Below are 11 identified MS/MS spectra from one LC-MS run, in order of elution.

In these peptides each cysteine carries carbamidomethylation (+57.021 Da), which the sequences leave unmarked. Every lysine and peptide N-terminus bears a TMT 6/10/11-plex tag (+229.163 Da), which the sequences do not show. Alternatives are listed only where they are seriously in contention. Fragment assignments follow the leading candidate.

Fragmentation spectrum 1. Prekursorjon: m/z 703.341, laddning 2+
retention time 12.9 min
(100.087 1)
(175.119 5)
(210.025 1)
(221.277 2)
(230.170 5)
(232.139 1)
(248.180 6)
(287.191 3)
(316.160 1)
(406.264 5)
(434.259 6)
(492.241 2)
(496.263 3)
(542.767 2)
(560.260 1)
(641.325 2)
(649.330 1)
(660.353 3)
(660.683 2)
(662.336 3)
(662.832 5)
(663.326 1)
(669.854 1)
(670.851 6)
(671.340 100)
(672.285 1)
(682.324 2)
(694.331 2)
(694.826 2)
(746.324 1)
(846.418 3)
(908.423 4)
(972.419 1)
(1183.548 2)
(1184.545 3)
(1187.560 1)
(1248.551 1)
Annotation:
- 671.340: precursor-CH4SO++
- 434.259: b_2
- 175.119: y_1
- 230.170: intact tag
- 406.264: a_2
- 908.423: y_8-CH4SO
- 846.418: b_6
- 287.191: b_1
- 496.263: y_4-CH4SO
- 660.353: b_4
- 682.324: y_6-CH4SO
- 694.826: precursor-NH3++
- 694.331: precursor-H2O++
- 542.767: b_8++
- 492.241: b_7++
- 972.419: y_8
- 746.324: y_6
- 560.260: y_4
Call: GFPEGEHTM(ox)R [99%]
Bond coverage: 7 of 9

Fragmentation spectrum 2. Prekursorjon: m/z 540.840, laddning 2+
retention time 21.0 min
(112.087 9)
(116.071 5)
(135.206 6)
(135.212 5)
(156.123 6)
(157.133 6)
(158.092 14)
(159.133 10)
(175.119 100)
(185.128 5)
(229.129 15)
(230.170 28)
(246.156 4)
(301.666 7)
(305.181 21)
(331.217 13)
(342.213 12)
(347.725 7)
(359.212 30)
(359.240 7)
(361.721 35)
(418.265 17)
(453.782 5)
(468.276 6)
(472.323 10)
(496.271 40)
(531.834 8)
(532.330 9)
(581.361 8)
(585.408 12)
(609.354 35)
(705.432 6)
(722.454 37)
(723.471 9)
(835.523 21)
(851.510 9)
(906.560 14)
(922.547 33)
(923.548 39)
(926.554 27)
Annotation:
- 175.119: y_1
- 496.271: b_2
- 609.354: b_3
- 361.721: b_4++
- 359.212: b_1
- 230.170: intact tag
- 835.523: b_5
- 418.265: b_5++
- 229.129: y_2-NH3
- 158.092: y_1-NH3
- 906.560: b_6
- 331.217: a_1
- 342.213: y_3-NH3
- 585.408: y_5
- 472.323: y_4
- 532.330: precursor-NH3++
- 112.087: Imm-R-NH3
- 581.361: a_3
- 531.834: precursor-H2O++
- 359.240: y_3
- 468.276: a_2
- 157.133: internal-LA-CO
- 453.782: b_6++
- 185.128: internal-LA
- 246.156: y_2
Call: EHILLAR [99%]
Bond coverage: 6 of 6

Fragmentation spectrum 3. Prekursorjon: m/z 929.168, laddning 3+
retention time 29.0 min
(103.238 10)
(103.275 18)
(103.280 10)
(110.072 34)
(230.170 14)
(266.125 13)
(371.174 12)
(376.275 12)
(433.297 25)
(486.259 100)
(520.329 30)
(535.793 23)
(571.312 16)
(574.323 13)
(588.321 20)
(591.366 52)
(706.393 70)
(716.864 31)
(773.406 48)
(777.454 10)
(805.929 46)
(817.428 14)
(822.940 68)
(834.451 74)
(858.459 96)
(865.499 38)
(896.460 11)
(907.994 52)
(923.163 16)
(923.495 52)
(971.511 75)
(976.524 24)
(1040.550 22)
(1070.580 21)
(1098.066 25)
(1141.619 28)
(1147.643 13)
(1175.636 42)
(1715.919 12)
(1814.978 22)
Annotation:
- 486.259: y_7++
- 858.459: b_14++
- 971.511: y_7
- 834.451: y_6
- 706.393: y_5
- 822.940: b_13++
- 923.495: precursor-NH3+++
- 907.994: b_15++
- 591.366: y_4
- 773.406: b_12++
- 805.929: y_13++
- 1175.636: b_9
- 110.072: Imm-H
- 716.864: b_11++
- 520.329: y_3
- 1141.619: y_9
- 433.297: y_2
- 1098.066: b_18++
- 976.524: b_16++
- 535.793: y_8++
- 1040.550: b_17++
- 1814.978: b_15
- 1070.580: y_8
- 588.321: b_9++
- 923.163: precursor-H2O+++
- 571.312: y_9++
- 230.170: intact tag
- 817.428: y_6-NH3
- 1147.643: a_9
- 266.125: internal-HQ
- 376.275: y_1
- 1715.919: b_14
- 371.174: internal-PCL
Call: RVYEQGGGVPCLVAVHQDASGK [99%]
Bond coverage: 12 of 21

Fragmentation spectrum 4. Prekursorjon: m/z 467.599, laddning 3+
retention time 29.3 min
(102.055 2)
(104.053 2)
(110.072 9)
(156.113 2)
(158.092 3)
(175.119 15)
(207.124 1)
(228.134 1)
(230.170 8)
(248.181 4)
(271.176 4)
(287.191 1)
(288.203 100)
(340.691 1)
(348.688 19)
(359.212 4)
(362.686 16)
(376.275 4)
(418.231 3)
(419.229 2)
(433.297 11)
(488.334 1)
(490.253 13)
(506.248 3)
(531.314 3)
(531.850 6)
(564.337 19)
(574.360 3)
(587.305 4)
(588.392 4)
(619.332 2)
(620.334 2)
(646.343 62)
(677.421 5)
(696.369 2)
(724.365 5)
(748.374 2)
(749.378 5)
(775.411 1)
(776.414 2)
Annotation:
- 564.337: y_3
- 362.686: b_4++
- 490.253: b_2
- 433.297: y_2
- 110.072: Imm-H
- 230.170: intact tag
- 677.421: y_4
- 724.365: b_4
- 587.305: b_3
- 359.212: b_1
- 376.275: y_1
- 102.055: Imm-E
- 419.229: b_5++
- 104.053: Imm-M
- 696.369: a_4
Call: EMPHIMGK [99%]
Bond coverage: 7 of 7

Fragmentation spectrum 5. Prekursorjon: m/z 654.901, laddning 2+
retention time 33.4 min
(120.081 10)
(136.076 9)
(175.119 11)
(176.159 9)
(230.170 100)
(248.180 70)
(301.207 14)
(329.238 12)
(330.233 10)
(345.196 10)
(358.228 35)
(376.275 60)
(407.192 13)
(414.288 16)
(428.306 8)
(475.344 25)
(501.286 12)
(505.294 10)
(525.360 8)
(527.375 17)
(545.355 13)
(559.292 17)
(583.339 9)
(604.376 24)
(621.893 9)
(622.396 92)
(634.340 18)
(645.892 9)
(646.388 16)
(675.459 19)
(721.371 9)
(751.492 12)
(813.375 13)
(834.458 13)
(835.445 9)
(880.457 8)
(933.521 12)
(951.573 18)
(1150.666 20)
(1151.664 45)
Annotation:
- 230.170: intact tag
- 376.275: y_1
- 358.228: b_1
- 475.344: y_2
- 675.459: y_4
- 634.340: b_3
- 951.573: y_6
- 646.388: precursor-NH3++
- 834.458: b_5
- 933.521: b_6
- 330.233: a_1
- 120.081: Imm-F
- 505.294: b_2
- 645.892: precursor-H2O++
- 721.371: b_4
Call: QFESIVK [99%]
Bond coverage: 6 of 6

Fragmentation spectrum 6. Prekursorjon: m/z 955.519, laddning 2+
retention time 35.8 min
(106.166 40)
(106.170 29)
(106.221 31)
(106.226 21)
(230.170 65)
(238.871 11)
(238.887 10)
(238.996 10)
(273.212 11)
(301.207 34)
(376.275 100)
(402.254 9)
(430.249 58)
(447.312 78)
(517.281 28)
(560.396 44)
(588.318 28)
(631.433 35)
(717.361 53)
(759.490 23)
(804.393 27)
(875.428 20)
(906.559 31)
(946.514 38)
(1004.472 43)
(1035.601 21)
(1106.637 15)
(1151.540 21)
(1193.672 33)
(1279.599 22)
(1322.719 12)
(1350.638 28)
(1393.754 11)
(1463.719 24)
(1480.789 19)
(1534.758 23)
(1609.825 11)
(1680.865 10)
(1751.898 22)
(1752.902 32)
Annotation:
- 376.275: y_1
- 447.312: y_2
- 230.170: intact tag
- 430.249: b_2
- 717.361: b_5
- 560.396: y_3
- 1004.472: b_8
- 946.514: precursor-H2O++
- 631.433: y_4
- 301.207: b_1
- 1193.672: y_9
- 906.559: y_6
- 588.318: b_4
- 517.281: b_3
- 1350.638: b_11
- 804.393: b_6
- 1463.719: b_12
- 759.490: y_5
- 1534.758: b_13
- 1279.599: b_10
- 1035.601: y_7
- 1151.540: b_9
- 875.428: b_7
- 1480.789: y_12
- 1106.637: y_8
- 1322.719: y_10
- 1609.825: y_13
- 273.212: a_1
- 1393.754: y_11
- 402.254: a_2
Call: AESAESAEFQALAK [99%]
Bond coverage: 13 of 13

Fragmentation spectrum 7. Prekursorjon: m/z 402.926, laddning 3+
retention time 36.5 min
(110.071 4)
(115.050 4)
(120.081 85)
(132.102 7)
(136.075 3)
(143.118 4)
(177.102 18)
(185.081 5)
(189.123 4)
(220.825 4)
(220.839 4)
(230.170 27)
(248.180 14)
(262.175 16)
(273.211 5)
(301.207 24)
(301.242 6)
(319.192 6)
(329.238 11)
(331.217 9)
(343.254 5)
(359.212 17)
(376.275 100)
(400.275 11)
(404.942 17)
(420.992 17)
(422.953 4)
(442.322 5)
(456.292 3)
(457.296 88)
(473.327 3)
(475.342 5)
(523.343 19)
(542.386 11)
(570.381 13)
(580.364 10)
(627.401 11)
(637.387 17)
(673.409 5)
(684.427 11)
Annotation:
- 376.275: y_1
- 457.296: b_3
- 120.081: Imm-F
- 230.170: intact tag
- 523.343: y_2
- 637.387: y_4
- 262.175: y_2++
- 570.381: b_4
- 400.275: b_2
- 542.386: a_4
- 684.427: b_6
- 329.238: b_1
- 627.401: b_5
- 580.364: y_3
- 301.242: a_1
- 115.050: internal-GG
Call: VAGIGGFK [99%]
Bond coverage: 7 of 7

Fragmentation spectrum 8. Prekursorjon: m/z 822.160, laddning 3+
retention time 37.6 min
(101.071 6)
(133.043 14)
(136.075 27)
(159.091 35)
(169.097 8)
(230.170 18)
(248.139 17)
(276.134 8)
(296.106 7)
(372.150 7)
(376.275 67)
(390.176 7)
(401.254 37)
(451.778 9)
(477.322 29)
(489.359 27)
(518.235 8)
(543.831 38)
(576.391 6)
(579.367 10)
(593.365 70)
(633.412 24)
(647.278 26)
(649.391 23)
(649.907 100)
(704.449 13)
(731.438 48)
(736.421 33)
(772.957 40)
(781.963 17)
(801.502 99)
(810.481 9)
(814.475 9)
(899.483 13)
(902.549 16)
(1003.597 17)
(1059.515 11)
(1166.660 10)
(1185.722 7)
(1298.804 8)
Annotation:
- 649.907: b_7++
- 801.502: y_6
- 593.365: b_6++
- 376.275: y_1
- 731.438: b_8++
- 772.957: b_9-H2O++
- 543.831: b_5++
- 401.254: y_6++
- 477.322: y_2
- 136.075: Imm-Y
- 633.412: y_4
- 230.170: intact tag
- 1003.597: y_8
- 781.963: b_9++
- 902.549: y_7
- 704.449: y_5
- 1166.660: y_9
- 451.778: y_7++
- 169.097: internal-PA
- 1298.804: b_7
- 1185.722: b_6
- 101.071: Imm-Q
- 576.391: y_3
Call: KIEQEVLYTTPAGVTK [99%]
Bond coverage: 11 of 15

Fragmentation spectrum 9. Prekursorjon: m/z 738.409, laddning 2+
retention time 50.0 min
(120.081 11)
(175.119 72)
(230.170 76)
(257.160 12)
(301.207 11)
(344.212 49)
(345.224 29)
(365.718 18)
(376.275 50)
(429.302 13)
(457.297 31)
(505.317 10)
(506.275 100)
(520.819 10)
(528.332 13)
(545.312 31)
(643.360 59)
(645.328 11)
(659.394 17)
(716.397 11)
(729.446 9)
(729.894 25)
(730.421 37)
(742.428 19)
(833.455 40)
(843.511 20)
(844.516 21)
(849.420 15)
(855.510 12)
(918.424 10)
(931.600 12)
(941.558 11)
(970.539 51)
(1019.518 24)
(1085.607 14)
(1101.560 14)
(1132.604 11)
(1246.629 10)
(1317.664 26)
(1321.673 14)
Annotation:
- 506.275: y_4
- 230.170: intact tag
- 175.119: y_1
- 643.360: b_4
- 970.539: b_7
- 344.212: b_1
- 833.455: y_7
- 457.297: b_2
- 729.894: precursor-NH3++
- 1019.518: y_9
- 742.428: b_5
- 528.332: b_3
- 429.302: a_2
- 257.160: y_2-NH3
- 855.510: b_6
- 1132.604: y_10
Call: NIADVLDMTVR [99%]
Bond coverage: 8 of 10

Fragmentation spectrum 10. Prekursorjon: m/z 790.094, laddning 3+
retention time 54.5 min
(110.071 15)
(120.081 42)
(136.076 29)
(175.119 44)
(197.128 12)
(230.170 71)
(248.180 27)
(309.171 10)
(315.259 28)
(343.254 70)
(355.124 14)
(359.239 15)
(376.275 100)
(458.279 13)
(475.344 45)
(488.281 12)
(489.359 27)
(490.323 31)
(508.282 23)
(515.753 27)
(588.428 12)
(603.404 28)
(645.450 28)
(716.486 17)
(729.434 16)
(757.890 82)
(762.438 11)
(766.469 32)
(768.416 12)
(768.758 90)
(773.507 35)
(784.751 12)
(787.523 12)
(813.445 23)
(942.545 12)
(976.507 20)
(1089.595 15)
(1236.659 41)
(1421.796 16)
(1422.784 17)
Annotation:
- 376.275: y_1
- 768.758: precursor-CH4SO+++
- 230.170: intact tag
- 343.254: b_1
- 120.081: Imm-F
- 315.259: a_1
- 489.359: y_2
- 515.753: b_7++
- 716.486: y_4
- 458.279: b_2
- 787.523: y_5
- 768.416: b_5-H2O
Call: LDDRGEDGM(ox)SFIANLLK [90%]
Bond coverage: 7 of 16
Probably mixed in: IFIYPVEEAIR/2 at m/z 789.96, with y_1 175.119, y_3 359.239, y_4 488.281, b_2 490.323, b_3 603.404, b_4 766.469, y_7 813.445, y_8 976.507, y_9 1089.595, y_10 1236.659

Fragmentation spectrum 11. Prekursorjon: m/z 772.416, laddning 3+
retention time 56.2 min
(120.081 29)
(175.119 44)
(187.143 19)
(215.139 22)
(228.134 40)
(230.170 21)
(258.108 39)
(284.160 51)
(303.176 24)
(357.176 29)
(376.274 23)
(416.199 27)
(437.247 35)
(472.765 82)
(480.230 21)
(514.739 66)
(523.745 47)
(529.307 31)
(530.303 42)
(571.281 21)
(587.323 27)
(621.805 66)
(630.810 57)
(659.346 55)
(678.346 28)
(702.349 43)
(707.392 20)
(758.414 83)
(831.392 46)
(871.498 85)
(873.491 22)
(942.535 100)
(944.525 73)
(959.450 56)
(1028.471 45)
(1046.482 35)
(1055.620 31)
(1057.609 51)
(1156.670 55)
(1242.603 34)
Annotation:
- 942.535: y_8
- 871.498: y_7
- 758.414: y_6
- 959.450: b_6
- 659.346: y_5
- 1156.670: y_10
- 831.392: b_5
- 1028.471: b_7-H2O
- 175.119: y_1
- 702.349: b_4
- 530.303: y_4
- 228.134: internal-NL
- 258.108: internal-EQ
- 1046.482: b_7
- 1242.603: b_9-H2O
- 1055.620: y_9
- 357.176: internal-ENL
- 587.323: b_3
- 303.176: y_2
- 215.139: internal-LT
- 230.170: intact tag
- 187.143: internal-LT-CO
Call: ELDDEQSLTIAIVENLQR [99%]
Bond coverage: 14 of 17

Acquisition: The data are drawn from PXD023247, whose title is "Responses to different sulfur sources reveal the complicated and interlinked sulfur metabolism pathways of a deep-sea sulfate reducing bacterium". Source organism: Oceanidesulfovibrio marinus. A sulfate-reducing bacterium isolated from deep-sea cold seep sediment was grown in sulfate-reducing medium with different added sulfur sources (sulfate, thiosulfate, sulfite, sulfide) or incubated in situ at a cold seep versus the laboratory, and its proteome was compared by TMT-labelled quantitative proteomics. The runs are high-pH reverse-phase fractions of a pooled TMT-labelled peptide mixture. The sample: run type: fraction series; strain: CS1; material: cells. Protease used: trypsin. Run on Q Exactive Plus, fragmented with HCD.